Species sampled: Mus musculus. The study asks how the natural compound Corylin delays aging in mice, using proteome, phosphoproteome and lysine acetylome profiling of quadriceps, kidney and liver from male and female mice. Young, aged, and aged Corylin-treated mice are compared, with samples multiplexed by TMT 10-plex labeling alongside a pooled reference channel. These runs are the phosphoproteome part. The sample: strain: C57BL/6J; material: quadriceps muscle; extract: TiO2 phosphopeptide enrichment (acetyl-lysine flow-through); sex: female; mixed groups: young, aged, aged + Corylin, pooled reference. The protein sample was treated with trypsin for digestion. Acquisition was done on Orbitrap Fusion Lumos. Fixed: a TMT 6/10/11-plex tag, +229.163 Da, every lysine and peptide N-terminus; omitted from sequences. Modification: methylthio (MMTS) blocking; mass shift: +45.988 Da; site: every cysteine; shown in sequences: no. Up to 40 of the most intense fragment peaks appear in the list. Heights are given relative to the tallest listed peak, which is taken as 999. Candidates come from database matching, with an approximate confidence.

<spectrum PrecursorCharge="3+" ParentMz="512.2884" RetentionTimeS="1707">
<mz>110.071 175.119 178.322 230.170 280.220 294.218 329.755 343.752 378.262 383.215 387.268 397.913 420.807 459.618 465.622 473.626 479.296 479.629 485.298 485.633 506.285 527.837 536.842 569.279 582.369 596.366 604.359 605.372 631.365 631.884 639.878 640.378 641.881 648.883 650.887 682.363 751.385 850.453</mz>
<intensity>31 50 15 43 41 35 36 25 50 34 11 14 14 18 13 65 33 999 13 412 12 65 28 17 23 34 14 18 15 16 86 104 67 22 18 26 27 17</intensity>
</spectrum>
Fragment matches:
y1 +R 175.119
y3 +HA 383.215
y5 +GE 569.279
y6 +L 682.363
b1++ +K 294.218
b2++ +V 343.752
y7-H3PO4 751.385
y8-H3PO4 850.453
b3-H3PO4++ 378.262
b6-H3PO4++ 527.837
b7-H3PO4++ 596.366
b8-H3PO4++ 631.884
p-H3PO4+++ 479.629
p-H2O+++ 506.285
imm H 110.071
whole tag 230.170
Candidate peptides:
#1 KVS(ph)LGEHAR, high, 99%
PTMs: phosphorylation on S3; Monoisotopic mass: 1533.8434 Da; Intensity explained: 58%; Protein: Rho GTPase-activating protein 20 (Arhgap20, Q6IFT4); Taxon: Mus musculus